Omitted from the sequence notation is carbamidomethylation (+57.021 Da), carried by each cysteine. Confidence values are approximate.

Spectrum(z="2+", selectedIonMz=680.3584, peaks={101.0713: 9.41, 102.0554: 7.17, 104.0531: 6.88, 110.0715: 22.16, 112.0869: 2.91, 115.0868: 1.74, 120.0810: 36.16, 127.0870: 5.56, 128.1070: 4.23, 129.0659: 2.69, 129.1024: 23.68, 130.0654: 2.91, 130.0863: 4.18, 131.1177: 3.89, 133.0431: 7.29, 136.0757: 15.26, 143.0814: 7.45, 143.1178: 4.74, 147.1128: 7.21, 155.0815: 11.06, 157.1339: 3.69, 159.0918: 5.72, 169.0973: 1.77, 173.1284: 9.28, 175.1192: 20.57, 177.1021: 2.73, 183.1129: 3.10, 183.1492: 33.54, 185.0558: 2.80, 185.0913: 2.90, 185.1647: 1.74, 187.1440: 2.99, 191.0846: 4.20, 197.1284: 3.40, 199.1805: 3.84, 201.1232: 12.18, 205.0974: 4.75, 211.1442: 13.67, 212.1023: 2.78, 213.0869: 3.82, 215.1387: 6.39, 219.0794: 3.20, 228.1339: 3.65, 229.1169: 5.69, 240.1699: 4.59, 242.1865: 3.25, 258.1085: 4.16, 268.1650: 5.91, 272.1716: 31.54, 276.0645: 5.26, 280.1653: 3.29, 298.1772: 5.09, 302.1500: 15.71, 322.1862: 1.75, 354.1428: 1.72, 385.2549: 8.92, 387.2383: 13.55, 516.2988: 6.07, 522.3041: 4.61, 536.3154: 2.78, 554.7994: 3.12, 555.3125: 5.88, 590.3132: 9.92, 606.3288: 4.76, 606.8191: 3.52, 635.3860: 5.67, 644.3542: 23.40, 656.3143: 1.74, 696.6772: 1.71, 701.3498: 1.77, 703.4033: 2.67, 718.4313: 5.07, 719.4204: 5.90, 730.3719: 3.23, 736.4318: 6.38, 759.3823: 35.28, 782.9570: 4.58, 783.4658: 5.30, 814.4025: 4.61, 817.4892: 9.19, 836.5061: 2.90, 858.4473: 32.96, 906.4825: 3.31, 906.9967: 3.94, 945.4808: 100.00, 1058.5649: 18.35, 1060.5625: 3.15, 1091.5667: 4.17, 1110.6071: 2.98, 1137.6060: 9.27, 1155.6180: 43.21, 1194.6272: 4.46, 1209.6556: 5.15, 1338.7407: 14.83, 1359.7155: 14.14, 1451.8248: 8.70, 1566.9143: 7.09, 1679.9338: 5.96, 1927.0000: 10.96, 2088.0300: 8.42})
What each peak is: 175.1192 y1 +R; 272.1716 y2 +P; 385.2549 y3 +L; 516.2988 y4 +M; 644.3542 y5 +Q; 759.3823 y6 +D; 858.4473 y7 +V; 945.4808 y8 +S; 1058.5649 y9 +L; 1155.6180 y10 +P; 606.8191 y11²⁺ +G; 205.0974 b2 +FG; 302.1500 b3 +P; 1137.6060 y10-H2O; 1194.6272 y11-H2O; 177.1021 a2; 1359.7155 prec; 127.0870 internal GP-CO; 155.0815 internal GP; 173.1284 internal LS-CO; 183.1129 internal LS-H2O; 183.1492 internal PL-CO; 201.1232 internal LS; 211.1442 internal PL; 268.1650 internal GPL; 280.1653 internal PLS-H2O; 298.1772 internal PLS; 101.0713 Imm-Q; 104.0531 Imm-M; 112.0869 Imm-R-NH3; 120.0810 Imm-F
Likeliest peptide: FGPLSVDQMLPR (0.99)
PTMs: none
Molecular formula: C61H98N16O17S
Calculated mass: 1358.7017 Da
Matched intensity: 59%
Organism: Nematostella vectensis
Measured neutral mass: 1358.702 Da
Residues the ladder does not order: none

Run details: The sample analysed here came from Nematostella vectensis. Digestion: trypsin. Data acquired on Q Exactive. Multiply charged fragments may be listed at their singly charged m/z, since the data were charge-deconvoluted.